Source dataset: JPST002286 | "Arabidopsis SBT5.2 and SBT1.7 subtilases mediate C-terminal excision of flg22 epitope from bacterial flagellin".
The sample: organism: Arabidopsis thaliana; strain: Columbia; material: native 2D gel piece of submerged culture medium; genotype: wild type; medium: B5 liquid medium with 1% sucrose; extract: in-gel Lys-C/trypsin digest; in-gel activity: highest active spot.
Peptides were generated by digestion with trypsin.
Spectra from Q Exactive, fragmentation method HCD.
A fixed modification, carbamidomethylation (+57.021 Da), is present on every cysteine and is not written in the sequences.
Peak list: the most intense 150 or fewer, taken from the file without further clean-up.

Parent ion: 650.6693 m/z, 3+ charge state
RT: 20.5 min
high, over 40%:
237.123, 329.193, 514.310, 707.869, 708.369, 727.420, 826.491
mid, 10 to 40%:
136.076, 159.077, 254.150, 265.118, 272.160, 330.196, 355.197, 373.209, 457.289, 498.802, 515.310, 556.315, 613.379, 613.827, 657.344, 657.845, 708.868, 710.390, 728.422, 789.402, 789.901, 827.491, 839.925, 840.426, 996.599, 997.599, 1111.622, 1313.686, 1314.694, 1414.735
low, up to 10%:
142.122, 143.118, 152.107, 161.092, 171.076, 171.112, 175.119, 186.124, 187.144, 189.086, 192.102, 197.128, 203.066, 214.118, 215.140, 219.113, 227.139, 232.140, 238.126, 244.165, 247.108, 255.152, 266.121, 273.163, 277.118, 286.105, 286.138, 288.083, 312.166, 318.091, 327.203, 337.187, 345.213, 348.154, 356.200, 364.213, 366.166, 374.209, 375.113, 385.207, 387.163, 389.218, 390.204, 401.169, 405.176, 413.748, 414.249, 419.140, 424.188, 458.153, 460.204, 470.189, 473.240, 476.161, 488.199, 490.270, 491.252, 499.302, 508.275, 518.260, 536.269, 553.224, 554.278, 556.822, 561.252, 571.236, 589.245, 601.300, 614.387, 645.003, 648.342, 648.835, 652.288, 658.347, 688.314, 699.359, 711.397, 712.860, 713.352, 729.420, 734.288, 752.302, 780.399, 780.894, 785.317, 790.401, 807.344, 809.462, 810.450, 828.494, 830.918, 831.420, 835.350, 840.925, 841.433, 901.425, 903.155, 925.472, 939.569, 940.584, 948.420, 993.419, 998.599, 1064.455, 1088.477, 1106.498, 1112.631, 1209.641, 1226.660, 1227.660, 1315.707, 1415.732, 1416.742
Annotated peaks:
y1 +R 175.119
y2 +G 232.140
y3 +P 329.193
y4 +K 457.289
y5 +G 514.310
y6 +V 613.379
y7 +N 727.420
y7++ 364.213
y8 +V 826.491
y8++ 413.748
y9 +L 939.569
y10 +G 996.599
y10++ 498.802
y11 +D 1111.622
y11++ 556.315
y12 +D 1226.660
y12++ 613.827
y13 +S 1313.686
y13++ 657.344
y14 +T 1414.735
y14++ 707.869
y15++ +Y 789.402
y16++ +T 839.925
b2 +TG 159.077
b3 +L 272.160
b4 +T 373.209
b5 +Y 536.269
y3-NH3 312.166
y7-NH3 710.390
y8-NH3 809.462
y13-H2O++ 648.342
y13-NH3++ 648.835
y14-NH3++ 699.359
y15-H2O++ 780.399
y16-H2O++ 830.918
b3-H2O 254.150
b4-H2O 355.197
b5-H2O 518.260
b10-H2O 993.419
b11-H2O 1106.498
a3 244.165
a4 345.213
a5 508.275
GL-CO internal 143.118
TS-CO internal 161.092
TS-H2O internal 171.076
GL internal 171.112
GK internal 186.124
LT-CO internal 187.144
TS internal 189.086
LT-H2O internal 197.128
SD internal 203.066
VN internal 214.118
LT internal 215.140
TY-CO internal 237.123
TY-H2O internal 247.108
TY internal 265.118
DGL internal 286.138
DDG internal 288.083
SDD internal 318.091
LVN internal 327.203
TYT-H2O internal 348.154
TYT internal 366.166
SDDG internal 375.113
DGLV internal 385.207
DDGL internal 401.169
TSDD internal 419.140
Y immonium 136.076
TY-CO internal iso1 238.126
b3-H2O iso1 255.152
TY internal iso1 266.121
b3 iso1 273.163
y3 iso1 330.196
b4-H2O iso1 356.200
b4 iso1 374.209
y8++ iso1 414.249
y10++ iso1 499.302
y5 iso1 515.310
y11++ iso1 556.822
y6 iso1 614.387
y13++ iso1 657.845
y13++ iso2 658.347
y14++ iso1 708.369
y14++ iso2 708.868
y7-NH3 iso1 711.397
y7 iso1 728.422
y7 iso2 729.420
y15-H2O++ iso1 780.894
y15++ iso1 789.901
y15++ iso2 790.401
y8 iso1 827.491
y8 iso2 828.494
y16-H2O++ iso1 831.420
y16++ iso1 840.426
y16++ iso2 840.925
y16++ iso3 841.433
y10 iso1 997.599
y10 iso2 998.599
y11 iso1 1112.631
y12 iso1 1227.660
y13 iso1 1314.694
y13 iso2 1315.707
y14 iso1 1415.732
y14 iso2 1416.742
Putative peptide: TGLTYTSDDGLVNVGKPGR
Reliability: 0.99
PTMs: none
Mass error: +0.3 ppm
Explained intensity: 89%
Cleavages seen: 17 of 18
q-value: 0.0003